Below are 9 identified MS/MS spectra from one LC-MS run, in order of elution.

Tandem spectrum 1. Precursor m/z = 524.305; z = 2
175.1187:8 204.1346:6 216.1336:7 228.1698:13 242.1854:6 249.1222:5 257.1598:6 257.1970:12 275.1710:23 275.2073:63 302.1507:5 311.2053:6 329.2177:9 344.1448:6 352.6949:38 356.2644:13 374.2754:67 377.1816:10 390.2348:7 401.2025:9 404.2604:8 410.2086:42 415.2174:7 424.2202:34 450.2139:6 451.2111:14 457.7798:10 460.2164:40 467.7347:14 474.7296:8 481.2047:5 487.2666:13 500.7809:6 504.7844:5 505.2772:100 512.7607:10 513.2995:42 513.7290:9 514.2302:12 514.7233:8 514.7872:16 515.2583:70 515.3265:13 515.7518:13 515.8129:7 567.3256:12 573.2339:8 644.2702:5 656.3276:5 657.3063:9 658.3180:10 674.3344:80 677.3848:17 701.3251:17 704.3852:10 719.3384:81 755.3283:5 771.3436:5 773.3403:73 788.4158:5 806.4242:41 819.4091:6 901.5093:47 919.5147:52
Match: KIETSDVKK
Reliability: 0.99
Alternative assignments: nothing close
Formula: C45H82N12O16
Peak identities:
175.1187 8 unknown
204.1346 6 unknown
216.1336 7 unknown
228.1698 13 unknown
242.1854 6 b2
249.1222 5 unknown
257.1598 6 unknown
257.1970 12 y2-H2O
275.1710 23 unknown
275.2073 63 y2
302.1507 5 unknown
311.2053 6 unknown
329.2177 9 unknown
344.1448 6 unknown
352.6949 38 unknown
356.2644 13 y3-H2O
374.2754 67 y3
377.1816 10 unknown
390.2348 7 unknown
401.2025 9 unknown
404.2604 8 unknown
410.2086 42 unknown
415.2174 7 unknown
424.2202 34 unknown
450.2139 6 unknown
451.2111 14 unknown
457.7798 10 unknown
460.2164 40 unknown
467.7347 14 unknown
474.7296 8 unknown
481.2047 5 unknown
487.2666 13 unknown
500.7809 6 unknown
504.7844 5 unknown
505.2772 100 unknown
512.7607 10 unknown
513.2995 42 unknown
513.7290 9 unknown
514.2302 12 unknown
514.7233 8 unknown
514.7872 16 unknown
515.2583 70 unknown
515.3265 13 unknown
515.7518 13 unknown
515.8129 7 unknown
567.3256 12 unknown
573.2339 8 unknown
644.2702 5 unknown
656.3276 5 b6-H2O
657.3063 9 b6-NH3
658.3180 10 unknown
674.3344 80 b6
677.3848 17 y6
701.3251 17 unknown
704.3852 10 unknown
719.3384 81 unknown
755.3283 5 unknown
771.3436 5 unknown
773.3403 73 unknown
788.4158 5 y7-H2O
806.4242 41 y7
819.4091 6 unknown
901.5093 47 unknown
919.5147 52 y8

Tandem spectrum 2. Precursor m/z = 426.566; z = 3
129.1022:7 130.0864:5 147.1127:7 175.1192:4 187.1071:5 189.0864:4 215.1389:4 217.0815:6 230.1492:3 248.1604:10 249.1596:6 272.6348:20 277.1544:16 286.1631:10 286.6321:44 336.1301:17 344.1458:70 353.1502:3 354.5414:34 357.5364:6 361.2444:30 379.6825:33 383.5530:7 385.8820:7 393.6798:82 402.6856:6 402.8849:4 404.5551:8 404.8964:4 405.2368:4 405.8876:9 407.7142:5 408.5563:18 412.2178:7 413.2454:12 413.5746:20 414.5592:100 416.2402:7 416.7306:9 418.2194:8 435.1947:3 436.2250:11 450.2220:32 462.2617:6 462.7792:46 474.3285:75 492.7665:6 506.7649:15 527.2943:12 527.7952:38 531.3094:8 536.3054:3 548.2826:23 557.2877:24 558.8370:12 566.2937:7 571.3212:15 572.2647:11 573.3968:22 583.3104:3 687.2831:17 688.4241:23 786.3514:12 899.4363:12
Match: ESHVHDVIITK
Reliability: 0.99
Alternative assignments: nothing close
Formula: C56H92N16O18
Peak identities:
129.1022 7 y1-H2O
130.0864 5 y1-NH3
147.1127 7 y1
175.1192 4 unknown
187.1071 5 unknown
189.0864 4 a2
215.1389 4 int(IT)
217.0815 6 b2
230.1492 3 y2-H2O
248.1604 10 y2
249.1596 6 unknown
272.6348 20 unknown
277.1544 16 unknown
286.1631 10 unknown
286.6321 44 b5-H2O^2+
336.1301 17 b3-H2O
344.1458 70 b6-H2O^2+
353.1502 3 b6^2+
354.5414 34 y9^3+
357.5364 6 unknown
361.2444 30 y3
379.6825 33 unknown
383.5530 7 y10^3+
385.8820 7 unknown
393.6798 82 b7-H2O^2+
402.6856 6 b7^2+
402.8849 4 unknown
404.5551 8 unknown
404.8964 4 unknown
405.2368 4 unknown
405.8876 9 unknown
407.7142 5 unknown
408.5563 18 unknown
412.2178 7 unknown
413.2454 12 y7^2+
413.5746 20 unknown
414.5592 100 unknown
416.2402 7 unknown
416.7306 9 unknown
418.2194 8 unknown
435.1947 3 b4-H2O
436.2250 11 unknown
450.2220 32 b8-H2O^2+
462.2617 6 unknown
462.7792 46 y8^2+
474.3285 75 y4
492.7665 6 unknown
506.7649 15 b9-H2O^2+
527.2943 12 unknown
527.7952 38 unknown
531.3094 8 y9^2+
536.3054 3 unknown
548.2826 23 unknown
557.2877 24 b10-H2O^2+
558.8370 12 unknown
566.2937 7 b10^2+
571.3212 15 unknown
572.2647 11 unknown
573.3968 22 y5
583.3104 3 unknown
687.2831 17 b6-H2O
688.4241 23 y6
786.3514 12 b7-H2O
899.4363 12 b8-H2O

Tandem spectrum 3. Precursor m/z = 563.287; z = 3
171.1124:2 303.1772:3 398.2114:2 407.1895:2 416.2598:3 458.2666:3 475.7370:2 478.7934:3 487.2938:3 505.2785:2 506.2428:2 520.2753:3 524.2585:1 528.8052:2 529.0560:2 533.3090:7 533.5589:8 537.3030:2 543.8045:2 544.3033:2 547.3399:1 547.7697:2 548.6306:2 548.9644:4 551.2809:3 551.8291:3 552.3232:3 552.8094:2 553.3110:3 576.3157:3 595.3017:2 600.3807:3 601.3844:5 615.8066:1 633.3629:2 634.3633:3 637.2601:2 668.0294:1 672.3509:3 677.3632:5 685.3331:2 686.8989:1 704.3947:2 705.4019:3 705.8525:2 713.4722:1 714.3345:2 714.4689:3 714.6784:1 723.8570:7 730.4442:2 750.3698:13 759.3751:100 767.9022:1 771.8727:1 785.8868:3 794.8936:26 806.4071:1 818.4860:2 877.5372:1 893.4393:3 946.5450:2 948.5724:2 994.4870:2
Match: VAACLHVTSETANLMK
Reliability: 0.99
Alternative assignments: nothing close
Formula: C71H122N20O23S2
Peak identities:
171.1124 2 b2
303.1772 3 unknown
398.2114 2 b8^2+
407.1895 2 unknown
416.2598 3 unknown
458.2666 3 unknown
475.7370 2 unknown
478.7934 3 unknown
487.2938 3 unknown
505.2785 2 y4
506.2428 2 b10^2+
520.2753 3 unknown
524.2585 1 unknown
528.8052 2 unknown
529.0560 2 unknown
533.3090 7 unknown
533.5589 8 unknown
537.3030 2 unknown
543.8045 2 unknown
544.3033 2 unknown
547.3399 1 unknown
547.7697 2 b11-H2O^2+
548.6306 2 unknown
548.9644 4 unknown
551.2809 3 unknown
551.8291 3 unknown
552.3232 3 unknown
552.8094 2 unknown
553.3110 3 unknown
576.3157 3 y5
595.3017 2 b6
600.3807 3 unknown
601.3844 5 unknown
615.8066 1 y11^2+
633.3629 2 unknown
634.3633 3 unknown
637.2601 2 unknown
668.0294 1 unknown
672.3509 3 y12^2+
677.3632 5 y6
685.3331 2 unknown
686.8989 1 unknown
704.3947 2 unknown
705.4019 3 unknown
705.8525 2 b14^2+
713.4722 1 unknown
714.3345 2 unknown
714.4689 3 unknown
714.6784 1 unknown
723.8570 7 y13^2+
730.4442 2 unknown
750.3698 13 y14-H2O^2+
759.3751 100 y14^2+
767.9022 1 unknown
771.8727 1 unknown
785.8868 3 y15-H2O^2+
794.8936 26 y15^2+
806.4071 1 y7
818.4860 2 unknown
877.5372 1 unknown
893.4393 3 y8
946.5450 2 unknown
948.5724 2 unknown
994.4870 2 y9

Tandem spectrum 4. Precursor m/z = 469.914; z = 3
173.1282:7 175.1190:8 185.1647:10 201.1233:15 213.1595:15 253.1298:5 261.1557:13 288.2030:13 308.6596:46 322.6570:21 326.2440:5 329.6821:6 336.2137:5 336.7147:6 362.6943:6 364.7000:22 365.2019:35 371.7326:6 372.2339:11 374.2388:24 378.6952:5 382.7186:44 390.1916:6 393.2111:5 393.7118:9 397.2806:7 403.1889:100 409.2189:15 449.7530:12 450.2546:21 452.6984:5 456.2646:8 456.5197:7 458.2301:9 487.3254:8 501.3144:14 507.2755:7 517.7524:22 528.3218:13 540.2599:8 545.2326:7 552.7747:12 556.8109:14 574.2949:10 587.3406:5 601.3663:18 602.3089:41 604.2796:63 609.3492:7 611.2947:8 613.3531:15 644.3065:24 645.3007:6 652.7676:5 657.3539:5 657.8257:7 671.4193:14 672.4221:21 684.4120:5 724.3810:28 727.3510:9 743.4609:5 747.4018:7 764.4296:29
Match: SCKEPVYNLLGGK
Reliability: 0.99
Alternative assignments: nothing close
Formula: C62H102N16O19S
Peak identities:
173.1282 7 unknown
175.1190 8 unknown
185.1647 10 unknown
201.1233 15 unknown
213.1595 15 unknown
253.1298 5 unknown
261.1557 13 y3
288.2030 13 unknown
308.6596 46 unknown
322.6570 21 b6^2+
326.2440 5 unknown
329.6821 6 unknown
336.2137 5 unknown
336.7147 6 unknown
362.6943 6 unknown
364.7000 22 unknown
365.2019 35 unknown
371.7326 6 unknown
372.2339 11 unknown
374.2388 24 y4
378.6952 5 unknown
382.7186 44 y7^2+
390.1916 6 unknown
393.2111 5 unknown
393.7118 9 unknown
397.2806 7 unknown
403.1889 100 unknown
409.2189 15 unknown
449.7530 12 unknown
450.2546 21 unknown
452.6984 5 b8-NH3^2+
456.2646 8 unknown
456.5197 7 unknown
458.2301 9 unknown
487.3254 8 y5
501.3144 14 unknown
507.2755 7 unknown
517.7524 22 b9^2+
528.3218 13 unknown
540.2599 8 unknown
545.2326 7 unknown
552.7747 12 unknown
556.8109 14 unknown
574.2949 10 b10^2+
587.3406 5 unknown
601.3663 18 y6
602.3089 41 unknown
604.2796 63 unknown
609.3492 7 y11^2+
611.2947 8 unknown
613.3531 15 unknown
644.3065 24 b6
645.3007 6 unknown
652.7676 5 unknown
657.3539 5 unknown
657.8257 7 unknown
671.4193 14 unknown
672.4221 21 unknown
684.4120 5 unknown
724.3810 28 unknown
727.3510 9 unknown
743.4609 5 unknown
747.4018 7 y7-NH3
764.4296 29 y7

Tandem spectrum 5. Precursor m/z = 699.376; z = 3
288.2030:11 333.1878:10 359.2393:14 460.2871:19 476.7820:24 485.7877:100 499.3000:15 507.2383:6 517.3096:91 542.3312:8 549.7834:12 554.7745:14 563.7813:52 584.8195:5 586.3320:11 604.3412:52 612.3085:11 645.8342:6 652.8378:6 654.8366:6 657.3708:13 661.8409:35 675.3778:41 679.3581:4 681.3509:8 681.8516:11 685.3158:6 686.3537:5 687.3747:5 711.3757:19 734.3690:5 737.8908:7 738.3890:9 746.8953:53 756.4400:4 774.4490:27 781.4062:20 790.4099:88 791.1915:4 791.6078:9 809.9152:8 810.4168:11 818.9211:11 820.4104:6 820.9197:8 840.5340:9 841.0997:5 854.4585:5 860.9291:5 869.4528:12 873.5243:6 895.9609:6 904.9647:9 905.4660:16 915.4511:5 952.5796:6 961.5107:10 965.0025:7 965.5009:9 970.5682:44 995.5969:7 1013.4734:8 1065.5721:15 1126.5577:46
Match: VSDLMHTGTALPVVASGTALR
Reliability: 0.99
Alternative assignments: nothing close
Formula: C90H154N26O29S
Peak identities:
288.2030 11 y2
333.1878 10 unknown
359.2393 14 y3
460.2871 19 y4
476.7820 24 y10-H2O^2+
485.7877 100 y10^2+
499.3000 15 y5-H2O
507.2383 6 b10^2+
517.3096 91 y5
542.3312 8 y11^2+
549.7834 12 unknown
554.7745 14 b11-H2O^2+
563.7813 52 b11^2+
584.8195 5 unknown
586.3320 11 y6-H2O
604.3412 52 y6
612.3085 11 b12^2+
645.8342 6 unknown
652.8378 6 b13-H2O^2+
654.8366 6 unknown
657.3708 13 y7-H2O
661.8409 35 b13^2+
675.3778 41 y7
679.3581 4 unknown
681.3509 8 unknown
681.8516 11 unknown
685.3158 6 unknown
686.3537 5 unknown
687.3747 5 unknown
711.3757 19 b14^2+
734.3690 5 unknown
737.8908 7 b15-H2O^2+
738.3890 9 b15-H2O^2+ isotope
746.8953 53 b15^2+
756.4400 4 y8-H2O
774.4490 27 y8
781.4062 20 b16-H2O^2+
790.4099 88 b16^2+
791.1915 4 unknown
791.6078 9 unknown
809.9152 8 b17-H2O^2+
810.4168 11 b17-H2O^2+ isotope
818.9211 11 b17^2+
820.4104 6 unknown
820.9197 8 unknown
840.5340 9 unknown
841.0997 5 unknown
854.4585 5 unknown
860.9291 5 unknown
869.4528 12 b18^2+
873.5243 6 unknown
895.9609 6 b19-H2O^2+
904.9647 9 b19^2+
905.4660 16 b19^2+ isotope
915.4511 5 unknown
952.5796 6 unknown
961.5107 10 b20^2+
965.0025 7 unknown
965.5009 9 unknown
970.5682 44 y10
995.5969 7 unknown
1013.4734 8 b10
1065.5721 15 unknown
1126.5577 46 b11

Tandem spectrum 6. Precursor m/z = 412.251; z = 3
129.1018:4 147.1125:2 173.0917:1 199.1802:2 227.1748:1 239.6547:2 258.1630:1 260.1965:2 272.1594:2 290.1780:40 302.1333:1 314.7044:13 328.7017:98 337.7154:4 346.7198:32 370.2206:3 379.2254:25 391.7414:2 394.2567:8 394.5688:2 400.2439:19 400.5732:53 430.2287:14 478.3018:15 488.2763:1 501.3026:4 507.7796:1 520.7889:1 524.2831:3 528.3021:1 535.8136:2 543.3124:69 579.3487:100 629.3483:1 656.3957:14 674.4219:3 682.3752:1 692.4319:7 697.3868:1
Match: TLPPGLLTPTPK
Reliability: 0.90
Alternative assignments: nothing close
Formula: C58H99N13O16
Peak identities:
129.1018 4 y1-H2O
147.1125 2 y1
173.0917 1 unknown
199.1802 2 int(LL-CO)
227.1748 1 int(LL)
239.6547 2 unknown
258.1630 1 unknown
260.1965 2 unknown
272.1594 2 y5^2+
290.1780 40 unknown
302.1333 1 unknown
314.7044 13 unknown
328.7017 98 y6^2+
337.7154 4 unknown
346.7198 32 unknown
370.2206 3 unknown
379.2254 25 unknown
391.7414 2 unknown
394.2567 8 unknown
394.5688 2 unknown
400.2439 19 unknown
400.5732 53 unknown
430.2287 14 unknown
478.3018 15 int(PPGLL)
488.2763 1 unknown
501.3026 4 unknown
507.7796 1 unknown
520.7889 1 unknown
524.2831 3 unknown
528.3021 1 unknown
535.8136 2 unknown
543.3124 69 y5
579.3487 100 b6
629.3483 1 unknown
656.3957 14 y6
674.4219 3 b7-H2O
682.3752 1 unknown
692.4319 7 b7
697.3868 1 unknown

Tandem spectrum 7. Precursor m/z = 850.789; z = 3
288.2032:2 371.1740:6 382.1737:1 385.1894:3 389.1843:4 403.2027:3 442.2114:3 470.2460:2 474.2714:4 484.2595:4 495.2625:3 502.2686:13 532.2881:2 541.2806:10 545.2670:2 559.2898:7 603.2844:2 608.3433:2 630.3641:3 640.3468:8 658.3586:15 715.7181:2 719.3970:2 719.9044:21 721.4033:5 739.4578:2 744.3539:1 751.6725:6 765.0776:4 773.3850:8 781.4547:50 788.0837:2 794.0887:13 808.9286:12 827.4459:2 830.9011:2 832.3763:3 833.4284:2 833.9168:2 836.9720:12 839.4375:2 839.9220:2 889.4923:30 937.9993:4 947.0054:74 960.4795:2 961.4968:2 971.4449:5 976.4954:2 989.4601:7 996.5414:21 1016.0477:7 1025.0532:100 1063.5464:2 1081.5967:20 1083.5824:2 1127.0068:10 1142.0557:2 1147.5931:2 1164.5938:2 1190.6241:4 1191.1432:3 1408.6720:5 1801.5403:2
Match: AVSMIGVDSEPPAAVLEEIRKNPK
Reliability: 0.90
Alternative assignments: nothing close
Formula: C111H188N30O36S
Peak identities:
288.2032 2 unknown
371.1740 6 b4-H2O
382.1737 1 unknown
385.1894 3 unknown
389.1843 4 b4
403.2027 3 unknown
442.2114 3 unknown
470.2460 2 unknown
474.2714 4 a5
484.2595 4 b5-H2O
495.2625 3 unknown
502.2686 13 b5
532.2881 2 unknown
541.2806 10 b6-H2O
545.2670 2 unknown
559.2898 7 b6
603.2844 2 unknown
608.3433 2 unknown
630.3641 3 a7
640.3468 8 b7-H2O
658.3586 15 b7
715.7181 2 unknown
719.3970 2 unknown
719.9044 21 unknown
721.4033 5 unknown
739.4578 2 unknown
744.3539 1 unknown
751.6725 6 unknown
765.0776 4 y21^3+
773.3850 8 b8
781.4547 50 y14^2+
788.0837 2 unknown
794.0887 13 y22^3+
808.9286 12 unknown
827.4459 2 unknown
830.9011 2 unknown
832.3763 3 unknown
833.4284 2 unknown
833.9168 2 unknown
836.9720 12 y15-H2O^2+
839.4375 2 unknown
839.9220 2 unknown
889.4923 30 y16^2+
937.9993 4 y17-H2O^2+
947.0054 74 y17^2+
960.4795 2 unknown
961.4968 2 unknown
971.4449 5 b10-H2O
976.4954 2 unknown
989.4601 7 b10
996.5414 21 y18^2+
1016.0477 7 y19-H2O^2+
1025.0532 100 y19^2+
1063.5464 2 unknown
1081.5967 20 y20^2+
1083.5824 2 unknown
1127.0068 10 unknown
1142.0557 2 unknown
1147.5931 2 unknown
1164.5938 2 unknown
1190.6241 4 y22^2+
1191.1432 3 unknown
1408.6720 5 unknown
1801.5403 2 unknown

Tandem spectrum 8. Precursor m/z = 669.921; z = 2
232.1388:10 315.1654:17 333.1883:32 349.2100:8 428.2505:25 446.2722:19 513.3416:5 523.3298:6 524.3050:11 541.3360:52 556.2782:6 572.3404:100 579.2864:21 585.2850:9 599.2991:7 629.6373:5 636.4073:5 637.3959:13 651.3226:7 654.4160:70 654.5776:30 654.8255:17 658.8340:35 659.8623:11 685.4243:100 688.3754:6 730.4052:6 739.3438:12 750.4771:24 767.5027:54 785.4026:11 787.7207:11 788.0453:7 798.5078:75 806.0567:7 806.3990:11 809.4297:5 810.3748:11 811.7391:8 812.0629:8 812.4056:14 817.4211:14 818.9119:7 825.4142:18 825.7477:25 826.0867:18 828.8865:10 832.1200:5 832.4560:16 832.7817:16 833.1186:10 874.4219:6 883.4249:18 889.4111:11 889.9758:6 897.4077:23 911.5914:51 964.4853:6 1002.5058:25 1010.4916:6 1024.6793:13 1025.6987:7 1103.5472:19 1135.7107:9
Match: SNLLLILPTGLGK
Reliability: 0.99
Alternative assignments: nothing close
Formula: C62H111N15O17
Peak identities:
232.1388 10 unknown
315.1654 17 b3
333.1883 32 unknown
349.2100 8 unknown
428.2505 25 b4
446.2722 19 unknown
513.3416 5 a5
523.3298 6 unknown
524.3050 11 b5-NH3
541.3360 52 b5
556.2782 6 unknown
572.3404 100 y6
579.2864 21 unknown
585.2850 9 unknown
599.2991 7 unknown
629.6373 5 unknown
636.4073 5 b6-H2O
637.3959 13 b6-NH3
651.3226 7 unknown
654.4160 70 b6
654.5776 30 unknown
654.8255 17 unknown
658.8340 35 unknown
659.8623 11 unknown
685.4243 100 y7
688.3754 6 unknown
730.4052 6 unknown
739.3438 12 unknown
750.4771 24 b7-NH3
767.5027 54 b7
785.4026 11 unknown
787.7207 11 unknown
788.0453 7 unknown
798.5078 75 y8
806.0567 7 unknown
806.3990 11 unknown
809.4297 5 unknown
810.3748 11 unknown
811.7391 8 unknown
812.0629 8 unknown
812.4056 14 unknown
817.4211 14 unknown
818.9119 7 unknown
825.4142 18 unknown
825.7477 25 unknown
826.0867 18 unknown
828.8865 10 unknown
832.1200 5 unknown
832.4560 16 unknown
832.7817 16 unknown
833.1186 10 unknown
874.4219 6 unknown
883.4249 18 unknown
889.4111 11 unknown
889.9758 6 unknown
897.4077 23 unknown
911.5914 51 y9
964.4853 6 unknown
1002.5058 25 unknown
1010.4916 6 unknown
1024.6793 13 y10
1025.6987 7 unknown
1103.5472 19 unknown
1135.7107 9 b11

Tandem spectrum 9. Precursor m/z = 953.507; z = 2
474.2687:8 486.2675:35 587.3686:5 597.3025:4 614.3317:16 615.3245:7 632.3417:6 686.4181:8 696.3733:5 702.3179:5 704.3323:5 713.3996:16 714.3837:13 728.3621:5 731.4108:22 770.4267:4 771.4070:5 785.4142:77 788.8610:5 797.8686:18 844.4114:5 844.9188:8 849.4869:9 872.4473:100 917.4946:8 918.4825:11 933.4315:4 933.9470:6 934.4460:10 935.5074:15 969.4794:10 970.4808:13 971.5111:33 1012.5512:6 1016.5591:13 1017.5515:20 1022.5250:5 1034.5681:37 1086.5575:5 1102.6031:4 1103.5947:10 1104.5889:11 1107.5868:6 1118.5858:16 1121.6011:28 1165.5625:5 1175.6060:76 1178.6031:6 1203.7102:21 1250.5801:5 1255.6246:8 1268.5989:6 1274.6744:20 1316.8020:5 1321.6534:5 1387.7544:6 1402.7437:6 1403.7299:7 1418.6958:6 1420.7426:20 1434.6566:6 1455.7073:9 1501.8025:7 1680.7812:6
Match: SFGINLVGFVSPTTPVDR
Reliability: 0.99
Alternative assignments: nothing close
Formula: C87H136N22O26
Peak identities:
474.2687 8 unknown
486.2675 35 y4
587.3686 5 unknown
597.3025 4 unknown
614.3317 16 b6-H2O
615.3245 7 unknown
632.3417 6 b6
686.4181 8 unknown
696.3733 5 unknown
702.3179 5 unknown
704.3323 5 unknown
713.3996 16 b7-H2O
714.3837 13 b7-NH3
728.3621 5 unknown
731.4108 22 b7
770.4267 4 b8-H2O
771.4070 5 b8-NH3
785.4142 77 y7
788.8610 5 unknown
797.8686 18 unknown
844.4114 5 unknown
844.9188 8 unknown
849.4869 9 unknown
872.4473 100 y8
917.4946 8 b9-H2O
918.4825 11 unknown
933.4315 4 unknown
933.9470 6 unknown
934.4460 10 unknown
935.5074 15 b9
969.4794 10 unknown
970.4808 13 unknown
971.5111 33 y9
1012.5512 6 unknown
1016.5591 13 b10-H2O
1017.5515 20 unknown
1022.5250 5 unknown
1034.5681 37 b10
1086.5575 5 unknown
1102.6031 4 unknown
1103.5947 10 b11-H2O
1104.5889 11 b11-H2O isotope
1107.5868 6 unknown
1118.5858 16 y10
1121.6011 28 b11
1165.5625 5 unknown
1175.6060 76 y11
1178.6031 6 unknown
1203.7102 21 unknown
1250.5801 5 unknown
1255.6246 8 unknown
1268.5989 6 unknown
1274.6744 20 y12
1316.8020 5 unknown
1321.6534 5 unknown
1387.7544 6 y13
1402.7437 6 b14-H2O
1403.7299 7 b14-NH3
1418.6958 6 unknown
1420.7426 20 b14
1434.6566 6 unknown
1455.7073 9 unknown
1501.8025 7 y14
1680.7812 6 unknown

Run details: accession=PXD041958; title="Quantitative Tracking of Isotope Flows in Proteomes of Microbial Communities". enzyme=trypsin. The peptide ions were fragmented by CID; the mass spectrometer was LTQ Orbitrap Velos.